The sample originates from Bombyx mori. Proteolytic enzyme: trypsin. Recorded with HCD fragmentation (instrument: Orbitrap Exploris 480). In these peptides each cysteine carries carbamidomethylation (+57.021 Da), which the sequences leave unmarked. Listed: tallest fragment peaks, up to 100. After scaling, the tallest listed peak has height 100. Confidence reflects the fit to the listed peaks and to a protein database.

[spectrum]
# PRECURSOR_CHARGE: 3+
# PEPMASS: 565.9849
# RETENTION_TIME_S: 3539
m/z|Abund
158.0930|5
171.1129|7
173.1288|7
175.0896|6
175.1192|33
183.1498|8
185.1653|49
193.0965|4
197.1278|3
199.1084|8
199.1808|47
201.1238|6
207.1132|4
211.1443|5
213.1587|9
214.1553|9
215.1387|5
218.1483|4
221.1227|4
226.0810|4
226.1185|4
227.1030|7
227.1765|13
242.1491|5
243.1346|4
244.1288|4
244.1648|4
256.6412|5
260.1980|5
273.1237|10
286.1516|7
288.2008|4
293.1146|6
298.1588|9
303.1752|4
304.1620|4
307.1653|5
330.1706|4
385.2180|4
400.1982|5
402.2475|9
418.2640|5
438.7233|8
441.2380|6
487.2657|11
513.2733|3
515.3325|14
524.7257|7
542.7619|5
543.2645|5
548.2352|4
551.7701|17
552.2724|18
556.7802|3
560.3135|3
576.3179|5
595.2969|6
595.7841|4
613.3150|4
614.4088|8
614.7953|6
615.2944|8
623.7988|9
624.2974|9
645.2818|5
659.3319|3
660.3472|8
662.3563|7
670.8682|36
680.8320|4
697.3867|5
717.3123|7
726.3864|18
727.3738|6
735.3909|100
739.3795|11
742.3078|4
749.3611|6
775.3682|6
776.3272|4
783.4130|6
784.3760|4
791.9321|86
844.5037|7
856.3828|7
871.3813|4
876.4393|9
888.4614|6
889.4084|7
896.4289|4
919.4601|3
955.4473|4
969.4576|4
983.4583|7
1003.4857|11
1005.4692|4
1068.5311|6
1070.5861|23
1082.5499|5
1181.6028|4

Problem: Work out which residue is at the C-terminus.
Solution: That is arginine (R).

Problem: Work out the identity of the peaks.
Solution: 175.12: y1 +R, 303.18: y2 +Q, 402.25: y3 +V, 515.33: y4 +L, 614.41: y5 +V, 844.50: y7 +TE, 487.27: y8^2 +E, 1070.59: y9 +P, 670.87: y11^2 +NR, 735.39: y12^2 +E, 791.93: y13^2 +L, 227.18: b2 +IL, 1082.55: b9, 1181.60: b10 +V, 697.39: b12^2 +LV, 158.09: y1-NH3, 286.15: y2-NH3, 385.22: y3-NH3, 662.36: y11-NH3^2, 726.39: y12-H2O^2, 783.41: y13-NH3^2, 199.18: a2, 560.31: precursor-NH3^3, 185.17: int VL-CO, 199.11: int PE-CO, 213.16: int VL, 215.14: int LE-CO, 227.10: int PE, 243.13: int LE

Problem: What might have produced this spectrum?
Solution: {"ILENRPETEVLVQR": "99%"}

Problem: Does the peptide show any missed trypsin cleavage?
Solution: No missed cleavages.

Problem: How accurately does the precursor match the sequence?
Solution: Taking 565.9845 as the calculated m/z, the error equals +0.8 ppm.